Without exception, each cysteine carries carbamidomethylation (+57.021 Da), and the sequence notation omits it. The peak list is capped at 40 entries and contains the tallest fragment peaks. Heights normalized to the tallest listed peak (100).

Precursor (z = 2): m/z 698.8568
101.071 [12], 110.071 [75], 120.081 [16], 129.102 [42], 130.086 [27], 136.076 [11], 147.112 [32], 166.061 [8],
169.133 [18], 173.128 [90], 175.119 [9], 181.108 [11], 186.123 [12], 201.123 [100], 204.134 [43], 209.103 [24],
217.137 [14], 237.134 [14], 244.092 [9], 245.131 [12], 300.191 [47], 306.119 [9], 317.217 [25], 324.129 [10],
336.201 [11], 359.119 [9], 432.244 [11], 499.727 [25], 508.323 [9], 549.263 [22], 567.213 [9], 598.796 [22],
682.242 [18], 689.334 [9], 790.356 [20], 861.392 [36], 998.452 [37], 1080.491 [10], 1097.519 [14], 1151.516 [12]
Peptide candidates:
  SIVVHADQDDLGK, confident
Elemental formula: C59H97N17O22 | Theoretical neutral mass: 1395.6994 Da
Peak assignments:
101.071 [12] <imm(Q)>, 110.071 [75] <imm(H)>, 120.081 [16] <?>, 129.102 [42] <y1-H2O>, 130.086 [27] <y1-NH3>, 136.076 [11] <?>, 147.112 [32] <y1>, 166.061 [8] <?>,
169.133 [18] <?>, 173.128 [90] <a2>, 175.119 [9] <?>, 181.108 [11] <internal HA-CO>, 186.123 [12] <y2-H2O>, 201.123 [100] <b2>, 204.134 [43] <y2>, 209.103 [24] <internal HA>,
217.137 [14] <?>, 237.134 [14] <internal VH>, 244.092 [9] <internal DQ>, 245.131 [12] <?>, 300.191 [47] <b3>, 306.119 [9] <?>, 317.217 [25] <y3>, 324.129 [10] <internal HAD>,
336.201 [11] <internal VVH>, 359.119 [9] <internal DQD>, 432.244 [11] <y4>, 499.727 [25] <y9++>, 508.323 [9] <?>, 549.263 [22] <y10++>, 567.213 [9] <?>, 598.796 [22] <y11++>,
682.242 [18] <?>, 689.334 [9] <?>, 790.356 [20] <y7>, 861.392 [36] <y8>, 998.452 [37] <y9>, 1080.491 [10] <b10>, 1097.519 [14] <y10>, 1151.516 [12] <?>

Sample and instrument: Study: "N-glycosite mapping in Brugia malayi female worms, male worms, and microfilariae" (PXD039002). The sample was taken from Brugia malayi. Experimental condition: material: whole worms; time: adult male; treatment: PNGase F deglycosylation in 18O water; extract: total tryptic peptides (no enrichment). Enzyme: trypsin. Run on Q Exactive.